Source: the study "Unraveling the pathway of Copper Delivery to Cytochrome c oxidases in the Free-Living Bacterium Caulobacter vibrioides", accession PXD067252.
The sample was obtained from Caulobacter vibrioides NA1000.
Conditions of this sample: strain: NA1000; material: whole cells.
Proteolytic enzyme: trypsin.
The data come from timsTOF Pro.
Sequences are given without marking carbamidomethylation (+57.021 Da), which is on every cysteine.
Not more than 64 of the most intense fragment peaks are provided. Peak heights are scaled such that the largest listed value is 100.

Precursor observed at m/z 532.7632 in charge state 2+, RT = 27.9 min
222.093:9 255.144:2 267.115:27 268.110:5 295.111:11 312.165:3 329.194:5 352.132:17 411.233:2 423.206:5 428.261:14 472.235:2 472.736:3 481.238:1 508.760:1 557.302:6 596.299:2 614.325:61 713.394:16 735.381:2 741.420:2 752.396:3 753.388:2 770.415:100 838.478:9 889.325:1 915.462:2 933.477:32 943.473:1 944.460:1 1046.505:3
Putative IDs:
- MYGVGEVGPR, 0.99
Mods: none; Chemical formula: C46H73N13O14S; Calculated monoisotopic mass: 1063.5121 Da; Mass error: -0.2 ppm; Intensity explained: 85%; Bonds covered: 7 of 9; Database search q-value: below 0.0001; Protein: Methionine aminopeptidase (map, A0A0H3C9X3); Position in protein: 125-134; Protein's organism: Caulobacter vibrioides; Order taken from the database: G8-R10
Interpreted peaks:
* 770.415 = y8
* 614.325 = y6
* 933.477 = y9
* 267.115 = a2
* 352.132 = b3
* 713.394 = y7
* 428.261 = y4
* 295.111 = b2
* 557.302 = y5
* 329.194 = y3
* 312.165 = y3-NH3
* 255.144 = y2-NH3
* 411.233 = y4-NH3
* 753.388 = y8-NH3
* 915.462 = y9-H2O